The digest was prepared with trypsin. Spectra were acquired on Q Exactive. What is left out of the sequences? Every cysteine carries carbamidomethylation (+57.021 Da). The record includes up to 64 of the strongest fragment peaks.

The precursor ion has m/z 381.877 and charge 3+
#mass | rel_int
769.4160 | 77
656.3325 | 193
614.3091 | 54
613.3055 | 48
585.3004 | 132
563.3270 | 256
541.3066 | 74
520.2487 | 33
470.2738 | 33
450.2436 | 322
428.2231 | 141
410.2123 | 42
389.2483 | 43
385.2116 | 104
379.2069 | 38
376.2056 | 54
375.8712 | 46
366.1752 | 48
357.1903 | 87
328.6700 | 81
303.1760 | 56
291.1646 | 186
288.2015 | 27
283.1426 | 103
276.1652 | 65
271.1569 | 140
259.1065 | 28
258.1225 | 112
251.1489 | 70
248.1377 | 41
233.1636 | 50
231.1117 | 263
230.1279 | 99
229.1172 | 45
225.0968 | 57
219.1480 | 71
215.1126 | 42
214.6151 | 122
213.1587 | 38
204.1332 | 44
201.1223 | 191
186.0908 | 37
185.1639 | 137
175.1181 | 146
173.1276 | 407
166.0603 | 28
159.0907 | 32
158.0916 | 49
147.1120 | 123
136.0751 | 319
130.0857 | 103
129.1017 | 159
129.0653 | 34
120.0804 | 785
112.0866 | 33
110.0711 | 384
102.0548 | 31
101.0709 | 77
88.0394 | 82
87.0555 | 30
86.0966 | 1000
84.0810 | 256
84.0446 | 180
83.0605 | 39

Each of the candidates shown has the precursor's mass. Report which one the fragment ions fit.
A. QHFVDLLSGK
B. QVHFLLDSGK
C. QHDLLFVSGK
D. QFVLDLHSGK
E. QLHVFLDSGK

D fits best.

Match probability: 99%
Peak labels: 86.10 (imm. L/I); 120.08 (imm. F); 110.07 (imm. H); 84.08 (imm. K-17); 656.33 (y6); 201.12 (LD-28 internal); 291.16 (y3); 84.04 (imm. Q-17); 129.10 (y1-18); 428.22 (y4); 271.16 (y5(2+)); 185.16 (VL-28 internal); 585.30 (b5-18); 147.11 (y1); 214.62 (y4(2+)); 258.12 (b2-18); 385.21 (y7(2+)); 130.09 (y1-17); 357.19 (b3-18); 88.04 (imm. D); 328.67 (y6(2+)); 769.42 (y7); 101.07 (a1); 541.31 (y5); 251.15 (LH internal); 225.10 (HS internal); 376.21 (prec-18(3+) 13C); 366.18 (DLH internal); 375.87 (prec-18(3+)); 229.12 (LD internal); 204.13 (y2); 410.21 (y4-18); 248.14 (a2); 213.16 (VL internal); 470.27 (b4-18); 259.11 (b2-17)